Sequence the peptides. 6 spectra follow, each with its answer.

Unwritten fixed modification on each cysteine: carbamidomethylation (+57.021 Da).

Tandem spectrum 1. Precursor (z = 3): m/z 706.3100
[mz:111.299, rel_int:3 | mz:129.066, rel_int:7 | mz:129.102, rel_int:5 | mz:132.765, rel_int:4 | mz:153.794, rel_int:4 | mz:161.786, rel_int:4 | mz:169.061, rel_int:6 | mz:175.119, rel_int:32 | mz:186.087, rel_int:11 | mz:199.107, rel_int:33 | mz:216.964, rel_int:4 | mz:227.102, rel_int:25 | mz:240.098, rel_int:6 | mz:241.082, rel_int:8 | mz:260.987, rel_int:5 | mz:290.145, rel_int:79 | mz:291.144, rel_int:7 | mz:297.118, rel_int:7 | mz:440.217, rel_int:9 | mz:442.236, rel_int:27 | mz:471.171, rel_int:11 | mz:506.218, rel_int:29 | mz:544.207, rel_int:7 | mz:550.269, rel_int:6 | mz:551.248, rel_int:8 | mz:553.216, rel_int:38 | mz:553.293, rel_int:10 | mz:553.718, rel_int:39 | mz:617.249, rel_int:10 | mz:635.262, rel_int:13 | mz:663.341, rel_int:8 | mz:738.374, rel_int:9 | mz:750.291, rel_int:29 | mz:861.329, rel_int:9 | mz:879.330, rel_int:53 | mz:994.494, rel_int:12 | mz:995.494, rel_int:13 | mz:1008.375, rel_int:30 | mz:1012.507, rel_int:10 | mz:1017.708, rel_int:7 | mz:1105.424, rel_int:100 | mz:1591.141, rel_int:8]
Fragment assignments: 175.119 [y1 +R], 290.145 [y2 +D], 506.218 [y4 +TD], 635.262 [y5 +E], 750.291 [y6 +D], 879.330 [y7 +E], 1008.375 [y8 +E], 1105.424 [y9 +P], 553.216 [y9++], 617.249 [y10++ +Q], 861.329 [y7-H2O], 544.207 [y9-H2O++], 186.087 [int. GQ], 199.107 [int. PE-CO], 227.102 [int. PE], 471.171 [int. PEED], 553.718 [y9++ M+1]
Best candidate: [Carbamyl]-QGRALQEGQPEEDETDDR picked at isotope +1 - 85%

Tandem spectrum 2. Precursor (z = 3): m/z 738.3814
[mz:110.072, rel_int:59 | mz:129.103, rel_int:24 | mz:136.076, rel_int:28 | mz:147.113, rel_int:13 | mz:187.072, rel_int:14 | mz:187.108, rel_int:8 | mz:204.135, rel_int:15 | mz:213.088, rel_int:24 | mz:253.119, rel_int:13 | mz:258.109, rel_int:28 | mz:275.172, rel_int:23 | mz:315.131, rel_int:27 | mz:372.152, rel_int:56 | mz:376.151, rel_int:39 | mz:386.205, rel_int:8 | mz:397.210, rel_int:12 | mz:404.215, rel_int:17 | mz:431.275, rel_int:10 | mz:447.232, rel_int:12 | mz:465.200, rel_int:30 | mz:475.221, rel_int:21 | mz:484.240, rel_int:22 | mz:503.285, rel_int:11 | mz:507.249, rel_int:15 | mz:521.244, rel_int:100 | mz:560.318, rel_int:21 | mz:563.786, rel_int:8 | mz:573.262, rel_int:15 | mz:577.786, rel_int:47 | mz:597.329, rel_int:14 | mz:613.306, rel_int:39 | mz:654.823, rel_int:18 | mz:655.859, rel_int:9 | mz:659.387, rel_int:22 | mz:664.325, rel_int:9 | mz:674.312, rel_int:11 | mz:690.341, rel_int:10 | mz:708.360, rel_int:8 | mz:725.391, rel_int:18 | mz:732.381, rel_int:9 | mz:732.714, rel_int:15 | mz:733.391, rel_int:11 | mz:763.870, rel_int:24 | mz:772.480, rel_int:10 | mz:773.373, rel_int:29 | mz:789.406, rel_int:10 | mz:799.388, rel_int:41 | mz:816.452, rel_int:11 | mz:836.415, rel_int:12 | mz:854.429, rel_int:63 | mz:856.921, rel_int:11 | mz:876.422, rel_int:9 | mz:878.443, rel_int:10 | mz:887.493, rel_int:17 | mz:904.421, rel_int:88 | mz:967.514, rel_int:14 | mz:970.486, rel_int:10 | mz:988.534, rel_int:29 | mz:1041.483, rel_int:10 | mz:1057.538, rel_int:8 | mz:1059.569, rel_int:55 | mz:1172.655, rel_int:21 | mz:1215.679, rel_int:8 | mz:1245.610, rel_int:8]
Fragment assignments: 147.113 [y1 +K], 204.135 [y2 +G], 275.172 [y3 +A], 404.215 [y4 +E], 503.285 [y5 +V], 816.452 [y8 +EAL], 887.493 [y9 +A], 988.534 [y10 +T], 1059.569 [y11 +A], 1172.655 [y12 +L], 573.262 [b5], 674.312 [b6 +T], 773.373 [b7 +V], 904.421 [b8 +M], 1041.483 [b9 +H], 521.244 [b9++], 577.786 [b10++ +L], 613.306 [b11++ +A], 763.870 [b14++ +TAE], 799.388 [b15++ +A], 129.103 [y1-H2O], 187.108 [y2-NH3], 386.205 [y4-H2O], 970.486 [y19-H2O++], 654.823 [b12-H2O++], 690.341 [b13-H2O++], 876.422 [a8], 732.381 [p-H2O+++], 732.714 [p-NH3+++], 258.109 [int. EAG], 110.072 [imm(H)]
Best candidate: RVSDDTVMHLATAEALVEAGK - 99%

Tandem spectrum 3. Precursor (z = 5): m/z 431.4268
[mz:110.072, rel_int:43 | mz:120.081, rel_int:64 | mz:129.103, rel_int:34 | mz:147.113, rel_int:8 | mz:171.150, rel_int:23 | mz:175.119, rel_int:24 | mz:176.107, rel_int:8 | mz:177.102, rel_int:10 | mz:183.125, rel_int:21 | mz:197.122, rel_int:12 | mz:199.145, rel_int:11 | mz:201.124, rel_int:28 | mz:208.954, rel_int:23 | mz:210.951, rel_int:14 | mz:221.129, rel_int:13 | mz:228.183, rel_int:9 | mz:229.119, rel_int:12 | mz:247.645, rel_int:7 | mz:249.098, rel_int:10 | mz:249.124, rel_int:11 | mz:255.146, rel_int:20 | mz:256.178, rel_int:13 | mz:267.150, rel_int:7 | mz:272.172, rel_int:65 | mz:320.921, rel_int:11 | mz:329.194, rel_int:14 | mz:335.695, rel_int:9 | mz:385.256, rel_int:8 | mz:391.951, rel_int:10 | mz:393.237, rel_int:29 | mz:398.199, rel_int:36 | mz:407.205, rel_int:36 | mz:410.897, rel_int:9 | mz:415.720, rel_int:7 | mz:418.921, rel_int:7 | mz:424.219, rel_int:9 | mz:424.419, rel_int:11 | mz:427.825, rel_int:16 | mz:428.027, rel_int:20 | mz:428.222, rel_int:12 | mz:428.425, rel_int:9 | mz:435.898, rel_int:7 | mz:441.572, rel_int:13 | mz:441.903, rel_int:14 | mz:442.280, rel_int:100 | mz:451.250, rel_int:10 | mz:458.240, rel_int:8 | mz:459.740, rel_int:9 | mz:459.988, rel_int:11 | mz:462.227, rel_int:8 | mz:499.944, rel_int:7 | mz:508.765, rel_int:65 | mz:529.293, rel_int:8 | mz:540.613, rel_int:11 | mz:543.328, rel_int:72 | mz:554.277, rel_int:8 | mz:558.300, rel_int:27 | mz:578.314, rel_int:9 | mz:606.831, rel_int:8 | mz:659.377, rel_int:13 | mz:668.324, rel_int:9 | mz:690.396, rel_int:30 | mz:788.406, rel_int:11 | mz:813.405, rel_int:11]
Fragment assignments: 175.119 [y1 +R], 272.172 [y2 +P], 385.256 [y3 +L], 442.280 [y4 +G], 543.328 [y5 +T], 690.396 [y6 +F], 606.831 [y10++], 256.178 [b2 +RV], 393.237 [b3 +H], 197.122 [b3++], 247.645 [b4++ +T], 813.405 [b7 +GFD], 407.205 [b7++], 255.146 [y2-NH3], 529.293 [y9-H2O++], 267.150 [b5-H2O++], 398.199 [b7-H2O++], 462.227 [b8-H2O++], 228.183 [a2], 427.825 [p-H2O^5], 428.027 [p-NH3^5], 221.129 [int. FT-CO], 249.124 [int. FT], 110.072 [imm(H)], 120.081 [imm(F)]
Best candidate: RVHTGFDQHEQKFTGLPR - 99%

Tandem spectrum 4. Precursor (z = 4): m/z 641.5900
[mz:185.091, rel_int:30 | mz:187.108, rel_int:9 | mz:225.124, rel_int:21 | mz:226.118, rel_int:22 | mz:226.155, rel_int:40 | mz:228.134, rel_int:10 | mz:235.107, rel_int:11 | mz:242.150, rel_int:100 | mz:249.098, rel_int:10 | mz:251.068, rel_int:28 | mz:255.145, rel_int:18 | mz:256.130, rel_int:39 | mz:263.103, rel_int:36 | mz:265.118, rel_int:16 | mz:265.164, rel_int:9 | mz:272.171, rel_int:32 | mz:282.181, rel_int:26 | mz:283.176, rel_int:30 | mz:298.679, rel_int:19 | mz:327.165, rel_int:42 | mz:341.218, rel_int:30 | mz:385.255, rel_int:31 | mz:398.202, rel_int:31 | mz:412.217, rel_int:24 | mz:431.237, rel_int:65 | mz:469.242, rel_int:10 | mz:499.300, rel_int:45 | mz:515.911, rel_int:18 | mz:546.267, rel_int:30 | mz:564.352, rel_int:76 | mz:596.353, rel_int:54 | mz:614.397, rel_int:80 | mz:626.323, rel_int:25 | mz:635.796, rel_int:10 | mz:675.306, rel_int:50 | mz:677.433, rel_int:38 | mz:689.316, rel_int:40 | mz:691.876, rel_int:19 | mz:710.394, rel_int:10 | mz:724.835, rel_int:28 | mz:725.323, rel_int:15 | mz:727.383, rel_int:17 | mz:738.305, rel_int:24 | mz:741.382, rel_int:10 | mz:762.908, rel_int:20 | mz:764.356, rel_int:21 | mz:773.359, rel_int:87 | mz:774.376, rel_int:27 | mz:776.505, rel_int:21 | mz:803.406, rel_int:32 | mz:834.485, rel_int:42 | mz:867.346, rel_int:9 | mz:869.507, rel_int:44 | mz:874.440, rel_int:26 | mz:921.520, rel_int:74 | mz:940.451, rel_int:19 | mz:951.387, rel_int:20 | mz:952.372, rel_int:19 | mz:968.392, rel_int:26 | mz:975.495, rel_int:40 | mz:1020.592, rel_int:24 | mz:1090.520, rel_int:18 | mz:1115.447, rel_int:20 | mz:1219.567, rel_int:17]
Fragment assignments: 431.237 [y4], 546.267 [y5 +D], 675.306 [y6 +E], 803.406 [y7 +K], 874.440 [y8 +A], 975.495 [y9 +T], 1090.520 [y10 +D], 1219.567 [y11 +E], 689.316 [y13++ +GT], 724.835 [y14++ +A], 773.359 [y15++ +P], 515.911 [y15+++], 741.382 [y22+++], 242.150 [b2 +LQ], 341.218 [b3 +V], 265.118 [y5-NH3++], 764.356 [y15-H2O++], 225.124 [b2-NH3], 226.118 [int. PAG], 282.181 [int. PAL], 283.176 [int. GPK], 327.165 [int. PAGT]
Best candidate: LQVLGPKPALPAGTEDTAKEDAANR picked at isotope +1 - 90%

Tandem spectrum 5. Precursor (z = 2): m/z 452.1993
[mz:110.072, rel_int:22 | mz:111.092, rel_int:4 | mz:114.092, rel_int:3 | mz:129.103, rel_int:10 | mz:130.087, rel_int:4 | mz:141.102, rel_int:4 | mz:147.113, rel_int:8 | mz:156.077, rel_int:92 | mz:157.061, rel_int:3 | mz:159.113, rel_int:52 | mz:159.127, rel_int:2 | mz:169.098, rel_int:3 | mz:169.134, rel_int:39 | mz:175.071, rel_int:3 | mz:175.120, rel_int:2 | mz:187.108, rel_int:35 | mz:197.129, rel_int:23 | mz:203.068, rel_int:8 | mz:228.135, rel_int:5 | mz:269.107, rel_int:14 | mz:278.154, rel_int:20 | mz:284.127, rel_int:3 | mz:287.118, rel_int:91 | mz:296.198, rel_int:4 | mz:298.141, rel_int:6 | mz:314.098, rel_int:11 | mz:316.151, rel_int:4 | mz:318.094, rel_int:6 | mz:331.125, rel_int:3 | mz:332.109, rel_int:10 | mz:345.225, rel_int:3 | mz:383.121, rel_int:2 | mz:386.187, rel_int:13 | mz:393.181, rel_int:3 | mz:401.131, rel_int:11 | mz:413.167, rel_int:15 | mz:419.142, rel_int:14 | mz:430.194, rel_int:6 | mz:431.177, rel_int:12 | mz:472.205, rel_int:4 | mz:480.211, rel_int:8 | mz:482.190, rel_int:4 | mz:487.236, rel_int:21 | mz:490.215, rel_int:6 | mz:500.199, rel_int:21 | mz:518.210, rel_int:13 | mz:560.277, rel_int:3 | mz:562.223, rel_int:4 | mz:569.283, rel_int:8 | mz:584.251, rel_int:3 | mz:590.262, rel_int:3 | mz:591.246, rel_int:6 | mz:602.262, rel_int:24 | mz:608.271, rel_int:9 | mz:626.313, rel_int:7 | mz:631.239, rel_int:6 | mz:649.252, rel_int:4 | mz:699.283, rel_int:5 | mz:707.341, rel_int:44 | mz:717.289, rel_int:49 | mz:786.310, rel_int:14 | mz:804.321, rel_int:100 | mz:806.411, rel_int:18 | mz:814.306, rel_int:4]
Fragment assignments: 156.077 [y1 +H], 287.118 [y2 +M], 386.187 [y3 +V], 487.236 [y4 +T], 602.262 [y5 +D], 717.289 [y6 +D], 804.321 [y7 +S], 187.108 [b2 +VS], 518.210 [b5 +DDT], 269.107 [y2-H2O], 584.251 [y5-H2O], 699.283 [y6-H2O], 786.310 [y7-H2O], 169.098 [b2-H2O], 284.127 [b3-H2O], 500.199 [b5-H2O], 159.113 [a2], 490.215 [a5], 175.071 [int. SD-CO], 203.068 [int. SD], 298.141 [int. DTV-H2O], 314.098 [int. DDT-H2O], 316.151 [int. DTV], 318.094 [int. SDD], 332.109 [int. DDT], 419.142 [int. SDDT], 431.177 [int. DDTV], 110.072 [imm(H)]
Best candidate: VSDDTVMH - 99%

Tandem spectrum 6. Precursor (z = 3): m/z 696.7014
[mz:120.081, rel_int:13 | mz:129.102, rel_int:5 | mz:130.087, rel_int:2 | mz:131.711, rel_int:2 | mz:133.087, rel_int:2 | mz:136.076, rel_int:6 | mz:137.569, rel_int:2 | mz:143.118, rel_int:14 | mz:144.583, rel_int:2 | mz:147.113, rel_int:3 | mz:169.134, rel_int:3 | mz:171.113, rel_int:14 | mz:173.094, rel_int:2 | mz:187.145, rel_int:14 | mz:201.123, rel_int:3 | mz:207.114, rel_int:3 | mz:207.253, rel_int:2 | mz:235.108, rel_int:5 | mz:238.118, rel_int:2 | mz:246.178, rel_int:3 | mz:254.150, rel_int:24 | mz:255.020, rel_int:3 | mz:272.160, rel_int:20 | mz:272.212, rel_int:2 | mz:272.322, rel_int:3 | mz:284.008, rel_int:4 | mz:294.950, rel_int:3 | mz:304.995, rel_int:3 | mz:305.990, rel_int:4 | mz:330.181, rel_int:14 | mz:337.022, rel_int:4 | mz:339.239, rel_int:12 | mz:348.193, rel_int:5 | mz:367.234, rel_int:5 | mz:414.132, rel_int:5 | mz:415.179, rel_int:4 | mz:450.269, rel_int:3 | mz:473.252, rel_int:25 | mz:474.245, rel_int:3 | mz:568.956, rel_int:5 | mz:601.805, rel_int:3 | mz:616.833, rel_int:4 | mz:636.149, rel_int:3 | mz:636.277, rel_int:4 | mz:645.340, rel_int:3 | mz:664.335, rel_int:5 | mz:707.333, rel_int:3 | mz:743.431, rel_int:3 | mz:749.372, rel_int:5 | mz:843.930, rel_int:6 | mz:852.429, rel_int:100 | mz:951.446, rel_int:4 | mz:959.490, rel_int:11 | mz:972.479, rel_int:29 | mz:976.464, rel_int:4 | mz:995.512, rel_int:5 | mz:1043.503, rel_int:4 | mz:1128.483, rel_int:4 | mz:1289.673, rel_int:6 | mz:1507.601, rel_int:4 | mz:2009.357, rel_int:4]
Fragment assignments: 147.113 [y1 +K], 246.178 [y2 +V], 450.269 [y4 +GF], 951.446 [y8], 1289.673 [y11 +PLK], 645.340 [y11++], 852.429 [y15++], 959.490 [y17++ +TI], 171.113 [b2 +VA], 272.160 [b3 +T], 129.102 [y1-H2O], 130.087 [y1-NH3], 254.150 [b3-H2O], 367.234 [b4-H2O], 143.118 [a2], 173.094 [int. AT], 339.239 [int. PLK], 415.179 [int. PTDT], 120.081 [imm(F)]
Best candidate: VATIPTDTPLKEENEGFVK - 90%

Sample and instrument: Sampled organism(s): Homo sapiens. The spectra were recorded with HCD fragmentation.